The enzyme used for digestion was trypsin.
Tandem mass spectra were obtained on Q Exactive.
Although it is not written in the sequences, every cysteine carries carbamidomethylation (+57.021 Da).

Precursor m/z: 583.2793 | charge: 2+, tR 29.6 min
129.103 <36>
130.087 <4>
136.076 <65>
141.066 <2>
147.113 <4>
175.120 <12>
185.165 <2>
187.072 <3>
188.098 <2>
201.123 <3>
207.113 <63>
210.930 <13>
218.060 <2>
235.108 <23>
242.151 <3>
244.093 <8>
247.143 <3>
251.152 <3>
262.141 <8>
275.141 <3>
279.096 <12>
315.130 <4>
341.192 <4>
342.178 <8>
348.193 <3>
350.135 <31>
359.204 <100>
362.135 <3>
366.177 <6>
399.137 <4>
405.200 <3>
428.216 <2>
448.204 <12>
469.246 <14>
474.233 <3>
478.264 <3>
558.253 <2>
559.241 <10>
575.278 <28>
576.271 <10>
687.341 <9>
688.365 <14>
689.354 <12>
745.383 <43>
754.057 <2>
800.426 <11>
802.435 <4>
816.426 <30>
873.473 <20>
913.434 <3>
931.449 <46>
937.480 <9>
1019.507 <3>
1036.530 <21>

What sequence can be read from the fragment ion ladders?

In neutral form, the 2+ precursor at m/z 583.2793 has a mass of 1164.544 Da.

y series read C-terminus first; origin at water plus a proton (19.018):
y1 175.120: +156.102 = R
y3 359.204: +184.084 = a gap consistent with P + S
y4 474.233: +115.029 = D
y5 575.278: +101.045 = T
y6 688.365: +113.087 = L/I
y7 745.383: +57.018 = G
y8 816.426: +71.043 = A
y9 931.449: +115.023 = D
Final y -> MH+: 234.10 = a gap consistent with A + Y, or F + S, or H + P

Stepping through the b ions from the N-terminus, beginning from a proton (1.007):
b2 235.108: +234.101 = a gap consistent with A + Y, or F + S, or H + P
b3 350.135: +115.027 = D

These singly charged ions give only part of the sequence: <234.101>DAGLTD<184.084>R. L is written for L/I.

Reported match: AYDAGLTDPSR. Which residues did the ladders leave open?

- AY: calculated 234.100, observed 234.101
- PS: calculated 184.085, observed 184.084
Peptide mass: 1164.541 Da (calculated).

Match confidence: very strong
Ion assignments: imm(Y) at 136.076 | y1 at 175.120 | internal-DA at 187.072 | a2 at 207.113 | b2 at 235.108 | internal-AGL at 242.151 | internal-DAG at 244.093 | internal-YD at 279.096 | y3-H2O at 341.192 | y3-NH3 at 342.178 | b3 at 350.135 | y3 at 359.204 | y4 at 474.233 | y5-NH3 at 558.253 | y5 at 575.278 | y6 at 688.365 | y7 at 745.383 | y8 at 816.426 | y9-H2O at 913.434 | y9 at 931.449
Looks chimeric with: KYALLQGEDK (2+, m/z 582.82): y1 at 147.113 | y2 at 262.141 | y4 at 448.204 | y7 at 802.435 | y8 at 873.473 | y9 at 1036.530